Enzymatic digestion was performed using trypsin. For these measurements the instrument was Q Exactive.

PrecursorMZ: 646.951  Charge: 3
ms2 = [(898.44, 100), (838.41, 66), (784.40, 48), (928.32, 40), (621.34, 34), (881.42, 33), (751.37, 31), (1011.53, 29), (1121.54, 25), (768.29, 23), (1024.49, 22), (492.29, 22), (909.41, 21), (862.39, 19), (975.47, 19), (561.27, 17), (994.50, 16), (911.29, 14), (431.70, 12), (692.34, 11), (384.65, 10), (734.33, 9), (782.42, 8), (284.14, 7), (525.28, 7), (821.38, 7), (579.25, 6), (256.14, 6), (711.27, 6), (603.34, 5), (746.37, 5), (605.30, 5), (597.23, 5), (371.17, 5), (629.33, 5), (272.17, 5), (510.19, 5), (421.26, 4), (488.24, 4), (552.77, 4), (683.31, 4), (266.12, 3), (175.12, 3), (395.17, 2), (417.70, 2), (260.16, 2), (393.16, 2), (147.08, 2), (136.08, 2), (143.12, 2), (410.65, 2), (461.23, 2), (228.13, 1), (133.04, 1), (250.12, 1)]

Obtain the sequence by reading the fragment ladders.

The precursor m/z of 646.951 at charge 3+ translates to a neutral mass of 1937.831 Da.

Stepping through the y ions from the C-terminus, beginning from water plus a proton (19.018):
y1 175.12: +156.10 = R
y3 421.26: +246.14 = a gap (could be F + V, in either order)
y4 492.29: +71.03 = A
y5 621.34: +129.05 = E
y6 784.40: +163.06 = Y
y7 898.44: +114.04 = N
y8 1011.53: +113.09 = L/I
Delta (MH+ - last y): 927.31 = a gap (residues unknown)

From the N-terminus, the b series, with one proton (1.007) as its origin:
b ion 266.12: +265.11 = a gap (could be H + Q, in either order)
b ion 395.17: +129.05 = E
b ion 510.19: +115.02 = D
b ion 597.23: +87.04 = S
b ion 711.27: +114.04 = N
b ion 768.29: +57.02 = G
b ion 928.32: +160.03 = C(+57.02)

What the steps support is <265.11>EDSNGC(+57.02)LNYEA<246.14>R; they leave the rest open. L stands for leucine or isoleucine, which have the same mass.

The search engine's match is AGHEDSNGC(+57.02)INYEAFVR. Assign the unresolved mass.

265.11 = AGH (calculated 265.117)
246.14 = FV (calculated 246.137)
The peptide's calculated mass is 1937.833 Da.

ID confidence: secure, 99%
Assignments: y1 175.12, y3 421.26, y4 492.29, y5 621.34, y6 784.40, y7 898.44, y8 1011.53, b3 266.12, b4 395.17, b5 510.19, b6 597.23, b7 711.27, b8 768.29, b8++ 384.65, b9 928.32, y7-NH3 881.42, y8-NH3 994.50, b9-NH3 911.29, int. IN 228.13, C(cam) immonium 133.04, Y immonium 136.08